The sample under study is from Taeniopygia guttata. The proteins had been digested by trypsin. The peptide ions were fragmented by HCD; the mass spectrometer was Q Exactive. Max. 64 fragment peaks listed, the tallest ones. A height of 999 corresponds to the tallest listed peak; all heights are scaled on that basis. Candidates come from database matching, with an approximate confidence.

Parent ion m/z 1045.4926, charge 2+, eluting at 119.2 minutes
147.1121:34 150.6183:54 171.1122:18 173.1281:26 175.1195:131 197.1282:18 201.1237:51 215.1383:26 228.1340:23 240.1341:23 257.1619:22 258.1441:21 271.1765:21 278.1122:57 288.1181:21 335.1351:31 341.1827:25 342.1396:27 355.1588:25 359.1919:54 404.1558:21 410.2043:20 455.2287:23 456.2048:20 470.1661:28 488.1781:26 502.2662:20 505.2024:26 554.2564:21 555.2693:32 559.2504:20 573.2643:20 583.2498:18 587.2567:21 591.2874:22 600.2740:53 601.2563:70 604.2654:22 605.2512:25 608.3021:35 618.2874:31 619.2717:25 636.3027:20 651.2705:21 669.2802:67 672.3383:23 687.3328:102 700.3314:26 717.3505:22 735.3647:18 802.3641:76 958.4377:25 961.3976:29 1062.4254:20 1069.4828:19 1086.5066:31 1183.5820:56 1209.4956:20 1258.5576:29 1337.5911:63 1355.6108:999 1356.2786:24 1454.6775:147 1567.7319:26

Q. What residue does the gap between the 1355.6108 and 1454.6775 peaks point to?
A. For a gap of 99.0667, the match is valine (V), with residue mass 99.0684.

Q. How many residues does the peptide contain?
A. 19 amino acid residues.

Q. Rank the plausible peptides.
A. YNGSTIVPGDQGVDYETFK (high)

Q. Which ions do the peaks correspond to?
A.
m/z 1355.6108: y12
m/z 1454.6775: y13
m/z 687.3328: y5
m/z 802.3641: y6
m/z 1337.5911: y12-H2O
m/z 278.1122: b2
m/z 359.1919: int GSTI
m/z 608.3021: a6
m/z 147.1121: y1
m/z 618.2874: b6-H2O
m/z 335.1351: b3
m/z 1086.5066: y9
m/z 1258.5576: y11
m/z 215.1383: int TI
m/z 505.2024: b5-H2O
m/z 619.2717: b6-NH3
m/z 958.4377: y8
m/z 717.3505: b7-H2O
m/z 404.1558: b4-H2O
m/z 554.2564: int PGDQGV
m/z 636.3027: b6
m/z 1069.4828: y9-NH3
m/z 197.1282: int VP
m/z 735.3647: b7

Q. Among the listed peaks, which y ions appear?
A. y1, y5, y6, y8, y9, y11, y12 and y13.

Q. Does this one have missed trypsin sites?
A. Zero missed sites.

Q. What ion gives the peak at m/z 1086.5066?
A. The ion observed at m/z 1086.5066 is y9. It represents the last 9 residues (QGVDYETFK), charge 1+.

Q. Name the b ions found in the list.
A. b2, b3, b6 and b7.